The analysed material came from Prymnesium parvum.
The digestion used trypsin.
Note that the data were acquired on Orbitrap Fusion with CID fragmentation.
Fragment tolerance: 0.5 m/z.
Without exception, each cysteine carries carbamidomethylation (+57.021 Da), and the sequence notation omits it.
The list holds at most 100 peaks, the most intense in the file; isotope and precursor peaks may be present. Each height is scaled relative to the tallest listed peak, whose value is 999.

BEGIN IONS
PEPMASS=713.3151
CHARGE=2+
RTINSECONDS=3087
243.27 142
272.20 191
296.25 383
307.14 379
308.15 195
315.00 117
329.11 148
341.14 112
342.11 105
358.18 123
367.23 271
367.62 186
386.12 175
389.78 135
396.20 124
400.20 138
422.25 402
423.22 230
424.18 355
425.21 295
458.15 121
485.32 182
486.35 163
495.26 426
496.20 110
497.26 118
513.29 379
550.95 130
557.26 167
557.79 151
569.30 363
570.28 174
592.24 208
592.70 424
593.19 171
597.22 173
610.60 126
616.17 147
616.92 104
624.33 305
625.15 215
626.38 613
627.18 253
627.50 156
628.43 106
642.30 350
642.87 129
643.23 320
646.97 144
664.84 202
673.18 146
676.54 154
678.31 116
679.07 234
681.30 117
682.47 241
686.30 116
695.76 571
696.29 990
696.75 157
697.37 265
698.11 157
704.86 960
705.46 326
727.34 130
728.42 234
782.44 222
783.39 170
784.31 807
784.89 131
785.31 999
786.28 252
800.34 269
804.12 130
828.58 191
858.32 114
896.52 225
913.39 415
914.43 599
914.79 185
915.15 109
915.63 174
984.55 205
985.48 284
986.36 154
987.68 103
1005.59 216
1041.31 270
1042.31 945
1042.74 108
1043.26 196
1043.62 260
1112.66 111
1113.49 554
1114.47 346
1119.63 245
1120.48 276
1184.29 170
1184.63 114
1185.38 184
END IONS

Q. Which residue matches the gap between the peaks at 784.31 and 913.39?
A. A gap of 129.08 fits glutamate (E), residue mass 129.04.

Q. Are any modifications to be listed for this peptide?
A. No reportable modification.

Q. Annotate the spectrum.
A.
307.14,y2 +CK
422.25,y3 +D
569.30,y4 +F
626.38,y5 +G
727.34,y6 +T
784.31,y7 +G
913.39,y8 +E
984.55,y9 +A
1041.31,y10 +G
592.24,y12(2+) +AA
243.27,b2 +EL
513.29,b6
642.30,b7 +E
800.34,b9 +GT
296.25,b3-18
367.23,b4-18
424.18,b5-18
495.26,b6-18
624.33,b7-18
681.30,b8-18
485.32,a6
496.20,b6-18+i
570.28,y4+i

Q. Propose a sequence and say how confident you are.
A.
1. ELAAGAEGTGFDCK, probability 99%

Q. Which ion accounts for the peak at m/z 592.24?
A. Ion y12(2+) is the peak at m/z 592.24: the last 12 residues (AAGAEGTGFDCK), charge 2+.

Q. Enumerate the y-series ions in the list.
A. y2, y3, y4, y5, y6, y7, y8, y9, y10 and y12.

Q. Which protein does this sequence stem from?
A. Ubiquitin carboxyl-terminal hydrolase (AB1Y20_005665, A0AB34J4S8), residues 441 to 454.